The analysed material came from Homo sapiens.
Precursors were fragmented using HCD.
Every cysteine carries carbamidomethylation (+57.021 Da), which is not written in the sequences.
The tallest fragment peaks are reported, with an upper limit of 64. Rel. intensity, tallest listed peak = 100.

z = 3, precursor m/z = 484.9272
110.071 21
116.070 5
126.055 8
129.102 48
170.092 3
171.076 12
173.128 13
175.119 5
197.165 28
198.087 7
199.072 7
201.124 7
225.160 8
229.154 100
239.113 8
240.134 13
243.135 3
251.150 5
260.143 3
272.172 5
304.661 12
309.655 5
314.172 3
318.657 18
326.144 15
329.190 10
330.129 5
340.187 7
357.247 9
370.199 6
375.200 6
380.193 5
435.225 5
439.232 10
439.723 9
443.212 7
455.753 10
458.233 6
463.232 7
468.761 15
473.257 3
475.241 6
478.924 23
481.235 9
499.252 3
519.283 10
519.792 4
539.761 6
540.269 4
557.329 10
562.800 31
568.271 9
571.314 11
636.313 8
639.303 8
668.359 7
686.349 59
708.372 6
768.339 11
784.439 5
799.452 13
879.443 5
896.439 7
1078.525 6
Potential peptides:
* QSLSTHLEAEKPL, probability 99%
Molecular formula: C63H105N17O22 | Error: -1.5 ppm | Share of listed intensity explained: 55% | Organism: Homo sapiens | Residues the ladder does not order: Q1-L3, L7-E8, A9-E10, P12-L13
Peaks accounted for: 229.154 y2, 357.247 y3, 557.329 y5, 799.452 y7, 468.761 y8²⁺, 519.283 y9²⁺, 562.800 y10²⁺, 896.439 b8, 668.359 y6-H2O, 198.087 b2-H2O, 199.072 b2-NH3, 499.252 b5-H2O, 636.313 b6-H2O, 318.657 b6-H2O²⁺, 375.200 b7-H2O²⁺, 439.723 b8-H2O²⁺, 475.241 b9-H2O²⁺, 1078.525 b10-H2O, 539.761 b10-H2O²⁺, 478.924 prec-H2O³⁺, 173.128 internal-SL-CO, 201.124 internal-SL, 239.113 internal-TH, 243.135 internal-LE, 251.150 internal-HL, 314.172 internal-LEA, 326.144 internal-STH, 330.129 internal-EAE, 380.193 internal-HLE, 439.232 internal-LSTH, 443.212 internal-LEAE, 481.235 internal-THLE, 110.071 immonium H